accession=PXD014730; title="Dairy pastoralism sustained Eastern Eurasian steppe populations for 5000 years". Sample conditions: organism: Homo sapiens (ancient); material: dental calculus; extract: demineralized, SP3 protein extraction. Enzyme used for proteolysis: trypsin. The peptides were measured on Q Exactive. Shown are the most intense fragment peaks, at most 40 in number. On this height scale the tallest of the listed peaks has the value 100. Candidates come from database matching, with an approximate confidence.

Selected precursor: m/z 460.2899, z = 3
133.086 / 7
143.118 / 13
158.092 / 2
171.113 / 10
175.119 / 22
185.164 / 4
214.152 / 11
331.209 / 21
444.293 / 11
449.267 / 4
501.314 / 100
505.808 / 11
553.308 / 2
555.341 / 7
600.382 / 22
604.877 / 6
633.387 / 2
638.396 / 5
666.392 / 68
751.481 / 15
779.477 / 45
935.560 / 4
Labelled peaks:
  175.12 y1
  331.21 y3
  444.29 y4
  501.31 y5
  600.38 y6
  604.88 y11 2+
  633.39 y12 2+
  171.11 b2
  666.39 b6
  779.48 b7
  935.56 b9
  158.09 y1-NH3
  143.12 a2
  638.40 a6
  751.48 a7
Call: IGRPLELVGIGVR
Confidence in the match: 0.98
Mods: none | Molecular formula: C62H111N19O16 | Calculated mass: 1377.8456 Da | Precursor mass error: +1.6 ppm | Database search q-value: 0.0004 | Measured neutral mass: 1377.848 Da